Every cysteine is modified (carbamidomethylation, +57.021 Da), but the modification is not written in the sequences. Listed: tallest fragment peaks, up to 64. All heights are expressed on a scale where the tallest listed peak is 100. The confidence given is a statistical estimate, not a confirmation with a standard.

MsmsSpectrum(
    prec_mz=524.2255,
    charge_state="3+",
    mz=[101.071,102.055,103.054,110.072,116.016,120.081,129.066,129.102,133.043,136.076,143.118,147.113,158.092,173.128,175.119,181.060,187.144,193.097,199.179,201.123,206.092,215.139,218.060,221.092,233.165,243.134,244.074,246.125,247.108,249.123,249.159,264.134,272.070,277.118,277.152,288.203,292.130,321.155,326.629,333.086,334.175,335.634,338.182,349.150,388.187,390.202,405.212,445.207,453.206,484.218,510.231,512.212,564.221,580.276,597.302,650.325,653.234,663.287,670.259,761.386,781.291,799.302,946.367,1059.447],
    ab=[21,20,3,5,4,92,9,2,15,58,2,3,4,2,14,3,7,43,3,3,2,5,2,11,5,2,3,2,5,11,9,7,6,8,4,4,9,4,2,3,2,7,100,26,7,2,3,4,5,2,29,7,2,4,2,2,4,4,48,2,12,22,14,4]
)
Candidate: GYQYLFECGDYR
ID confidence: 0.99
Alternatives: none close
Mods: only the fixed ones
Theoretical neutral mass: 1569.6558 Da
Explained intensity: 86%
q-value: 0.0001
From protein: Beta-crystallin B1 (crybb1, Q6DGZ8)
Taxon: Danio rerio
Measured neutral mass: 1569.655 Da
Fragment matches: {"y1+": 175.12, "y2+": 338.18, "y3+": 453.21, "y4+": 510.23, "y5+": 670.26, "y5++": 335.63, "y6+": 799.30, "y7+": 946.37, "y8+": 1059.45, "b2+": 221.09, "b3+": 349.15, "b4+": 512.21, "y1-NH3+": 158.09, "y4-NH3++": 247.11, "y5-NH3+": 653.23, "y5-H2O++": 326.63, "y6-H2O+": 781.29, "a2+": 193.10, "a3+": 321.16, "a4+": 484.22, "CG internal": 218.06, "FE-CO internal": 249.12, "YL-CO internal": 249.16, "YQ-CO internal": 264.13, "FE internal": 277.12, "YL internal": 277.15, "YQ internal": 292.13, "CGD internal": 333.09, "LFE internal": 390.20, "QYL internal": 405.21, "imm. Q": 101.07, "imm. E": 102.06, "imm. F": 120.08, "imm. C(cam)": 133.04, "imm. Y": 136.08}

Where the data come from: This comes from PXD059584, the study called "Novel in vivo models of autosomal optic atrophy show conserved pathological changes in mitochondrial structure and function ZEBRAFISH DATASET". The sample analysed here came from Danio rerio. Recorded for this sample: material: larval heads. Peptides were produced with trypsin as the protease. What were the spectra measured on? Q Exactive. Fragment m/z values are singly charged equivalents where a charge could be assigned, and as recorded otherwise.